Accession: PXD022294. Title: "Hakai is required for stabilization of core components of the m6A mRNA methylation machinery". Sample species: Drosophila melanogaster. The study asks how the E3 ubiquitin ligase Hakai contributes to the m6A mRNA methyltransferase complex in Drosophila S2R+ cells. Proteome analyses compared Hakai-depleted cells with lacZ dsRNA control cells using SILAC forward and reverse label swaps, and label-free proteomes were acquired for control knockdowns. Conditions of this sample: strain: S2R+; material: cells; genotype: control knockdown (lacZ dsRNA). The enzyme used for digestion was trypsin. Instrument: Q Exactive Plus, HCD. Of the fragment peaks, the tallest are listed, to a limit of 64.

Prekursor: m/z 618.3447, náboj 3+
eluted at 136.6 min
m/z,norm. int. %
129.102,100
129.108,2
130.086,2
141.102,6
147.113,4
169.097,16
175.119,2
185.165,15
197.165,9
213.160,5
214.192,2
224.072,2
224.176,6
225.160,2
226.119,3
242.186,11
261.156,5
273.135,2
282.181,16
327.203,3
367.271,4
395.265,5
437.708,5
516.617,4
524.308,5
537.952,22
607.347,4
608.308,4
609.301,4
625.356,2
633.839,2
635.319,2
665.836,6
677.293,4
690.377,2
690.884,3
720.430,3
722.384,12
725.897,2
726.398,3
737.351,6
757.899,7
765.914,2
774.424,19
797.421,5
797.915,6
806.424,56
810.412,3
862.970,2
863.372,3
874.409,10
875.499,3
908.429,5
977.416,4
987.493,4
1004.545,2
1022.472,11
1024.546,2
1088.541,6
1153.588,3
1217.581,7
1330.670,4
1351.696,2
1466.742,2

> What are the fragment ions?
147.11 -> y1 | 261.16 -> y2 | 608.31 -> y5 | 737.35 -> y6 | 874.41 -> y7 | 437.71 -> y7++ | 987.49 -> y8 | 1088.54 -> y9 | 1217.58 -> y10 | 609.30 -> y10++ | 1330.67 -> y11 | 665.84 -> y11++ | 722.38 -> y12++ | 757.90 -> y13++ | 806.42 -> y14++ | 537.95 -> y14+++ | 862.97 -> y15++ | 242.19 -> b2 | 129.10 -> y1-H2O | 130.09 -> y1-NH3 | 810.41 -> y7-CH4SO | 1024.55 -> y9-CH4SO | 1153.59 -> y10-CH4SO | 633.84 -> y11-CH4SO++ | 690.38 -> y12-CH4SO++ | 725.90 -> y13-CH4SO++ | 774.42 -> y14-CH4SO++ | 797.42 -> y14-H2O++ | 797.92 -> y14-NH3++ | 224.18 -> b2-H2O | 225.16 -> b2-NH3 | 214.19 -> a2 | 282.18 -> int IPA | 395.27 -> int IPAL | 524.31 -> int PALLE | 625.36 -> int PALLET | 690.88 -> y12-CH4SO++ isotope | 726.40 -> y13-CH4SO++ isotope

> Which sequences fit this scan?
KIPALLETIHESM[+15.9949]LNK
Match confidence: 0.99